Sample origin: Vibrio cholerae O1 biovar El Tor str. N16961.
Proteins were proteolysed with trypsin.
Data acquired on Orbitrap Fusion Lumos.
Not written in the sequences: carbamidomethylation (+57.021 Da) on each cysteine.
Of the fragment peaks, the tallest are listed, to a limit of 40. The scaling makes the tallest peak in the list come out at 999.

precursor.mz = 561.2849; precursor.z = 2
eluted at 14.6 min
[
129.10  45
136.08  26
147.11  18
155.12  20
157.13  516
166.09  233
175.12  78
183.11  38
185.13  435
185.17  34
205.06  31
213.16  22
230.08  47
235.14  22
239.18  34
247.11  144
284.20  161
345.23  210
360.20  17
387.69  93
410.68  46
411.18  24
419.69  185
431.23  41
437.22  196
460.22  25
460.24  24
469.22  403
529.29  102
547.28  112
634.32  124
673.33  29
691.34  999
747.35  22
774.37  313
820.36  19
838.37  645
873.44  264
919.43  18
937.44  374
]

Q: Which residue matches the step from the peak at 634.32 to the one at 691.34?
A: The gap comes to 57.02. The residue that fits is glycine (G), residue mass 57.02.

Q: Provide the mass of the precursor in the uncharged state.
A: In daltons, 1120.555, from (m/z − 1.00728) × 2.

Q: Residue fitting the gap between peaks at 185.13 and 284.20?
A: Gap of 99.07 observed, consistent with residue mass 99.07 for valine (V).

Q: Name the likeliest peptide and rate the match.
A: AIVM[Oxidation]GSSDGLR
Assignment confidence: very high, 99%

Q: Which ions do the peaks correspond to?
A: a2 = 157.13, y1 = 175.12, b2 = 185.13, internal-IV-CO = 185.17, internal-M[Oxidation]G = 205.06, internal-IV = 213.16, internal-VM[Oxidation] = 247.11, b3 = 284.20, y3 = 345.23, internal-IVM[Oxidation] = 360.20, y8-CH4SO 2+ = 387.69, y8-H2O 2+ = 410.68, y8-NH3 2+ = 411.18, y8 2+ = 419.69, b4 = 431.23, y9-CH4SO 2+ = 437.22, y9-H2O 2+ = 460.22, y9 2+ = 469.22, precursor-CH4SO 2+ = 529.29, y5 = 547.28, y6 = 634.32, y7-H2O = 673.33, y7 = 691.34, y8-CH4SO = 774.37, y8-H2O = 820.36, y8 = 838.37, y9-CH4SO = 873.44, y9-H2O = 919.43, y9 = 937.44

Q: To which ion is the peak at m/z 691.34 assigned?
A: m/z 691.34 is assigned as y7, that is, the last 7 residues (GSSDGLR), charge 1+.

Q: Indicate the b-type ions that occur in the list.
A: b2, b3 and b4.

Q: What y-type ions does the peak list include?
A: y1, y3, y5, y6, y7, y8 and y9.